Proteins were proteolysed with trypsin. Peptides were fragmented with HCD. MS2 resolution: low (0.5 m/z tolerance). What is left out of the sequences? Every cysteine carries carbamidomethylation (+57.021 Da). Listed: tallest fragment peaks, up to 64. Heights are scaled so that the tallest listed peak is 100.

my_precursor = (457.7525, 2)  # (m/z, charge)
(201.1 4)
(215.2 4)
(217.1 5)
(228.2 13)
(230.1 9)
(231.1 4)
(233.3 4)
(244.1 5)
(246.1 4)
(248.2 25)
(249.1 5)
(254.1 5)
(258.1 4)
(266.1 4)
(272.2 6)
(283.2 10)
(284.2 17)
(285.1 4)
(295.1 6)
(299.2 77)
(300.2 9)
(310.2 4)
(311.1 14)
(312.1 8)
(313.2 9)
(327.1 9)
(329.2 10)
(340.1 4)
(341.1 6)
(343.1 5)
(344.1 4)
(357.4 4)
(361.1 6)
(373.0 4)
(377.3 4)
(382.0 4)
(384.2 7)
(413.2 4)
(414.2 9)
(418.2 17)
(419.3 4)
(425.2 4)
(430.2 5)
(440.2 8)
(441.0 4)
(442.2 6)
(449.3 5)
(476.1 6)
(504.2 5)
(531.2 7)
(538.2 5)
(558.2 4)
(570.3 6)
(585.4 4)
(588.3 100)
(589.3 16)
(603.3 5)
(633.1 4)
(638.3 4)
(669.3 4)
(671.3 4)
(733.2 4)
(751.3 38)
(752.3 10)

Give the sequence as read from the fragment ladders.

A precursor at m/z 457.7525 with charge 2+ means a neutral mass of 913.490 Da.

y series from the C-terminal end, starting value H2O + H+ (19.018):
y2 248.2: +229.2 = perhaps D + N, or K/Q + T (order unknown)
y3 361.1: +112.9 = L/I
y4 418.2: +57.1 = G
y5 531.2: +113.0 = L/I
y6 588.3: +57.1 = G
y7 751.3: +163.0 = Y
Difference between MH+ and the last y ion: 163.2 = Y

b ladder (N-terminus first), start = proton (1.007):
b2 327.1: +326.1 = perhaps Y + Y
b3 384.2: +57.1 = G

Putting the steps together: YYGLGL[229.2 Da]. This is not a full sequence. Leu and Ile weigh the same, so both are written L.

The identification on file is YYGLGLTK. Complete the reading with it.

- TK: calculated 229.143, observed 229.2
Peptide mass: 913.491 Da (calculated).

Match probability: 0.99
Ion assignments:
588.3: y6
299.2: a2
751.3: y7
248.2: y2
418.2: y4
589.3: y6 M+1
752.3: y7 M+1
327.1: b2
230.1: y2-H2O
384.2: b3
531.2: y5
570.3: y6-H2O
361.1: y3
419.3: y4 M+1